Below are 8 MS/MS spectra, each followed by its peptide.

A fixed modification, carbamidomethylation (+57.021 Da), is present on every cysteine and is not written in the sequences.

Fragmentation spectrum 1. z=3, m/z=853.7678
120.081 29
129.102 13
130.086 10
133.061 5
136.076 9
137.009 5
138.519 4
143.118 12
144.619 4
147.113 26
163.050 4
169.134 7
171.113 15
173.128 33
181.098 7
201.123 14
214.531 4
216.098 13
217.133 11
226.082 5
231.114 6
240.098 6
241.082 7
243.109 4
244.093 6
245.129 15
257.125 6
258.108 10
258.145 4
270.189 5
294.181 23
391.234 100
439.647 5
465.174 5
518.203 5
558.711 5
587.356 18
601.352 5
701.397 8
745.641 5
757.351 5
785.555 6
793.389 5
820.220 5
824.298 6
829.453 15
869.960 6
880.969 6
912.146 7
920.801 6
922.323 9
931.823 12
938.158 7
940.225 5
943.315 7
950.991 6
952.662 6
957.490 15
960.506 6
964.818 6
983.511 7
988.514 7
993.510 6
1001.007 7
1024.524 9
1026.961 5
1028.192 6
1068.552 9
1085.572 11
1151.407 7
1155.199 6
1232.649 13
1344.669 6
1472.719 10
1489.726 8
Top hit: SISQGLQNEIQEFQQQNPVPFK
Match confidence: strong
Close rivals: none in contention
Marked peaks:
120.081 → immonium F
129.102 → y1-H2O
130.086 → y1-NH3
143.118 → internal GL-CO
147.113 → y1
171.113 → internal GL
173.128 → a2
201.123 → b2
216.098 → internal SQ
217.133 → internal PF-CO
226.082 → internal NE-H2O
240.098 → internal QE-H2O
243.109 → internal QN
244.093 → internal NE
245.129 → internal PF
257.125 → internal QQ
258.108 → internal QE
294.181 → y2
391.234 → y3
587.356 → y5
701.397 → y6
829.453 → y7
1068.552 → y9-NH3
1085.572 → y9
1232.649 → y10
1344.669 → y11-NH3
1472.719 → y12-NH3

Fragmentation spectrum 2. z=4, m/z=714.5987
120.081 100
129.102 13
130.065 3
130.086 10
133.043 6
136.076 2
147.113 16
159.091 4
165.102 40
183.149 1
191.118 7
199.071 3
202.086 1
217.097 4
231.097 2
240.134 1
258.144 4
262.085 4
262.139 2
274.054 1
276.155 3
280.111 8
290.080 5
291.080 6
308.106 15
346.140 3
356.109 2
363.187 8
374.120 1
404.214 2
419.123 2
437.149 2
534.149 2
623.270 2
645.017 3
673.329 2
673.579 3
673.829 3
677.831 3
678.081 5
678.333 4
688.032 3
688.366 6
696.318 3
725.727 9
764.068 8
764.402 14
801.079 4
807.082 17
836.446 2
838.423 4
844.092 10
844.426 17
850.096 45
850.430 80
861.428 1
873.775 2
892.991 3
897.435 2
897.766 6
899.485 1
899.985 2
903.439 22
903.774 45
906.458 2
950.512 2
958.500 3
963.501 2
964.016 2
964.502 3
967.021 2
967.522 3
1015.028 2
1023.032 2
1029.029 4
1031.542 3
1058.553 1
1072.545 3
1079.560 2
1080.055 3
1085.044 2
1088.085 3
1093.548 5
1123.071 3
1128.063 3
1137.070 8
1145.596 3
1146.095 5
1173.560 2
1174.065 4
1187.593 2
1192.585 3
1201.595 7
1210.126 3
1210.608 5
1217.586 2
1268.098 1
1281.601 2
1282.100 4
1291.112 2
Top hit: FCEEDIEMILARRTQVIQMESEK
Match confidence: very strong
Close rivals: none in contention
Marked peaks:
120.081 → immonium F
129.102 → y1-H2O
130.086 → y1-NH3
133.043 → immonium C(cam)
147.113 → y1
258.144 → y2-H2O
262.085 → internal CE-CO
276.155 → y2
280.111 → a2
290.080 → internal CE
308.106 → b2
356.109 → internal EED-H2O
363.187 → y3
374.120 → internal EED
419.123 → internal CEE
437.149 → b3
534.149 → internal CEED
623.270 → y5
645.017 → y16^3
677.831 → y22^4
678.081 → y22^4 isotope
678.333 → y22^4 2nd isotope
688.032 → y17^3
688.366 → y17^3 isotope
725.727 → y18^3
764.068 → y19^3
764.402 → y19^3 isotope
807.082 → y20^3
836.446 → y14-NH3^2
850.096 → y21^3
850.430 → y21^3 isotope
892.991 → y15-NH3^2
903.439 → y22^3
903.774 → y22^3 isotope
958.500 → y16-NH3^2
967.021 → y16^2
967.522 → y16^2 isotope
1023.032 → y17-NH3^2
1031.542 → y17^2
1088.085 → y18^2
1145.596 → y19^2
1146.095 → y19^2 isotope
1174.065 → b19-NH3^2
1192.585 → y10
1201.595 → y20-NH3^2
1210.126 → y20^2
1281.601 → b21-H2O^2
1282.100 → b21-NH3^2

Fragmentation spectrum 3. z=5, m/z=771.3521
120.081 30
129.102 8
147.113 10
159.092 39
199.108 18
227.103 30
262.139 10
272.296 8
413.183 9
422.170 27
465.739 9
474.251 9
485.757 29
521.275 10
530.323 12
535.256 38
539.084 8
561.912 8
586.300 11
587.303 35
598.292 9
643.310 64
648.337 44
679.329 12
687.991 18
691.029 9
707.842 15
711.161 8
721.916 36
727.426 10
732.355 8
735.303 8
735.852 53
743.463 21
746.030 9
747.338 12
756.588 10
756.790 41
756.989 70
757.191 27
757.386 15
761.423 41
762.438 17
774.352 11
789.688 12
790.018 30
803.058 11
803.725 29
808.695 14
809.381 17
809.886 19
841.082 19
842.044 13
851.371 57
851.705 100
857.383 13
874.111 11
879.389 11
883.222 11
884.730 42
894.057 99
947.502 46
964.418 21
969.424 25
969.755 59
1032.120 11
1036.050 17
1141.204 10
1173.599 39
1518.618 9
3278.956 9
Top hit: RARTLQEDAEDAGGFCQRCGSGEQPEWILLCDK
Match confidence: strong
Close rivals: none in contention
Marked peaks:
120.081 → immonium F
129.102 → y1-H2O
147.113 → y1
159.092 → immonium W
199.108 → internal PE-CO
227.103 → internal PE
262.139 → y2
413.183 → internal PEW
422.170 → y3
465.739 → y7-NH3^2
474.251 → y7^2
485.757 → b8^2
521.275 → b9^2
535.256 → y4
587.303 → y9^2
643.310 → b11^2
648.337 → y5
687.991 → b18^3
735.852 → b14^2
761.423 → y6
809.381 → b15^2
809.886 → b15^2 isotope
851.371 → b23^3
851.705 → b23^3 isotope
894.057 → b24^3
947.502 → y7
969.424 → b26^3
969.755 → b26^3 isotope
1173.599 → y9

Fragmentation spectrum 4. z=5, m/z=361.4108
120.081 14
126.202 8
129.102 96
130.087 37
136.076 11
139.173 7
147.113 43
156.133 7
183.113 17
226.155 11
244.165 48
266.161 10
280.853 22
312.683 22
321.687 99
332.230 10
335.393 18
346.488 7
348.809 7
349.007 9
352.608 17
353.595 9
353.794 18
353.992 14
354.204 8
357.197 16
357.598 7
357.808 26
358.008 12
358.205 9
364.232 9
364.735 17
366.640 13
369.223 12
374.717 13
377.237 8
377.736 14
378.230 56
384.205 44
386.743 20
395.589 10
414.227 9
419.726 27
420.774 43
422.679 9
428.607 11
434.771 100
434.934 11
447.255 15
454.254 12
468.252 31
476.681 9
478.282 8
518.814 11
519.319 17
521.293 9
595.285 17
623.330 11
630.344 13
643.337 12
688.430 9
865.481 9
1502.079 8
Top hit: ERSIRLIPAHKEEPK
Match confidence: very strong
Close rivals: none in contention
Marked peaks:
129.102 → y1-H2O
130.087 → y1-NH3
147.113 → y1
226.155 → y2-H2O
244.165 → y2
266.161 → internal HK
312.683 → b5-H2O^2
321.687 → b5^2
357.808 → precursor-H2O^5
358.008 → precursor-NH3^5
369.223 → b6-H2O^2
378.230 → b6^2
384.205 → y6^2
419.726 → y7^2
434.771 → b7^2
468.252 → y8^2
518.814 → b9^2
630.344 → y5

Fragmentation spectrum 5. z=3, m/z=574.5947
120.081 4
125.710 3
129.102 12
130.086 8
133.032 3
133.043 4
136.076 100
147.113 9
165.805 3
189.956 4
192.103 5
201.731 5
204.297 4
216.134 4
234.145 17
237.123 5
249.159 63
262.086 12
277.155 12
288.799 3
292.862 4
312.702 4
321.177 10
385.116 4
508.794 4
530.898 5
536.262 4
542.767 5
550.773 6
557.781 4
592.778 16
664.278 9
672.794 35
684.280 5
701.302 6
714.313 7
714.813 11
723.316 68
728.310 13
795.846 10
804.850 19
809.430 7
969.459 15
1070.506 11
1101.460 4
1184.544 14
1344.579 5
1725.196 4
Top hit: LYTCNTCGRQFSSK
Match confidence: very strong
Close rivals: none in contention
Marked peaks:
120.081 → immonium F
129.102 → y1-H2O
130.086 → y1-NH3
133.043 → immonium C(cam)
136.076 → immonium Y
147.113 → y1
216.134 → y2-H2O
234.145 → y2
249.159 → a2
262.086 → internal TC
277.155 → b2
321.177 → y3
592.778 → y10^2
664.278 → y11-NH3^2
672.794 → y11^2
701.302 → b11^2
714.313 → y12-H2O^2
714.813 → y12-H2O^2 isotope
723.316 → y12^2
795.846 → y13-H2O^2
804.850 → y13^2
809.430 → y7
969.459 → y8
1070.506 → y9
1184.544 → y10
1344.579 → y11

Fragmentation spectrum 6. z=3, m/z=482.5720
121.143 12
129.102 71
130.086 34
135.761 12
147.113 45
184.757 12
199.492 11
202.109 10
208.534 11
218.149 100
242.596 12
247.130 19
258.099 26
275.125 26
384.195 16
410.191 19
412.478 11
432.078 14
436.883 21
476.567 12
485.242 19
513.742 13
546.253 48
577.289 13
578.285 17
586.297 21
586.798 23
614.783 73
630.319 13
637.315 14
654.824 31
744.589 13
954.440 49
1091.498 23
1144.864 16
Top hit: HHARQHTTSGDAK
Match confidence: very strong
Close rivals: none in contention
Marked peaks:
129.102 → y1-H2O
130.086 → y1-NH3
147.113 → y1
218.149 → y2
247.130 → a2
275.125 → b2
384.195 → b6^2
436.883 → y12^3
476.567 → precursor-H2O^3
485.242 → b8^2
577.289 → y11-H2O^2
578.285 → y6
586.297 → y11^2
586.798 → y11^2 isotope
614.783 → b11^2
630.319 → b5
654.824 → y12^2

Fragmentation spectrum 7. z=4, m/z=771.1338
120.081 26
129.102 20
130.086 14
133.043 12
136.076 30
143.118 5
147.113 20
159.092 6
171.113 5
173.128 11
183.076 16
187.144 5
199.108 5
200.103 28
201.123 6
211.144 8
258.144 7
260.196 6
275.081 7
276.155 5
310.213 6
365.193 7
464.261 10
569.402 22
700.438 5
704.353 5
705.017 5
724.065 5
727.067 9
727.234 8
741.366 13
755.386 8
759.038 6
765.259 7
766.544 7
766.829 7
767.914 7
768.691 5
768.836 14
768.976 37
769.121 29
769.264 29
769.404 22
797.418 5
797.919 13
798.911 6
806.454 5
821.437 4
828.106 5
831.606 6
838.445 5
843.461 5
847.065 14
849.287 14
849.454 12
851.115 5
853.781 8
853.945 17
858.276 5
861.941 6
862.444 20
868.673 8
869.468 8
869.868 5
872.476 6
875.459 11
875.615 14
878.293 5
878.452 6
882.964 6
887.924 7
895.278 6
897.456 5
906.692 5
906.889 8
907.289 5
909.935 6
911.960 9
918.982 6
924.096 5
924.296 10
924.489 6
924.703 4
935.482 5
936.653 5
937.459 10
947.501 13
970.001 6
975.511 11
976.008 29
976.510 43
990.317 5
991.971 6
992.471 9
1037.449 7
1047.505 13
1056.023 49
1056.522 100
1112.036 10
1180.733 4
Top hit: LNHVYQFEFMSQHLVYANCMPLVLK
Match confidence: strong
Close rivals: none in contention
Marked peaks:
120.081 → immonium F
129.102 → y1-H2O
130.086 → y1-NH3
133.043 → immonium C(cam)
136.076 → immonium Y
147.113 → y1
260.196 → y2
365.193 → b3
464.261 → b4
569.402 → y5
700.438 → y6
741.366 → b18^3
755.386 → b6
878.452 → y15-NH3^2
887.924 → b14^2
937.459 → b15^2

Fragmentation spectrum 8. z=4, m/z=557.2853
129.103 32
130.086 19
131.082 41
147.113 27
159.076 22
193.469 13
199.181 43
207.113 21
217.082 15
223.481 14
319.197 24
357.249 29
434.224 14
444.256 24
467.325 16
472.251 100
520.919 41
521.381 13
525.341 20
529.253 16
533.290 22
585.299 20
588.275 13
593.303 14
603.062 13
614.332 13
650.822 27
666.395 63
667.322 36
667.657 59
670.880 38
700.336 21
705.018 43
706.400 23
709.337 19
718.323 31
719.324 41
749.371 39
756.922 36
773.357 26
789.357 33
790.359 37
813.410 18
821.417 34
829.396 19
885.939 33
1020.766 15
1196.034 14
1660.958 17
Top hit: LLAPRDMRHHADLDEHATK
Match confidence: very strong
Close rivals: none in contention
Marked peaks:
129.103 → y1-H2O
130.086 → y1-NH3
147.113 → y1
199.181 → a2
319.197 → y3
520.919 → y13^3
585.299 → y5
614.332 → b10^2
666.395 → b6
667.322 → y17^3
667.657 → y17^3 isotope
705.018 → y18^3
813.410 → y7
821.417 → b14^2
885.939 → b15^2

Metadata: The origin of the sample is Trichoplusia ni. Conditions of this sample: strain: High Five cells; material: purified recombinant human UBR4/KCMF1/CALM1 complex with copurified insect proteins; extract: HisTrap affinity and size-exclusion purification. The protein sample was treated with trypsin for digestion. Instrument: Orbitrap Exploris 480, HCD.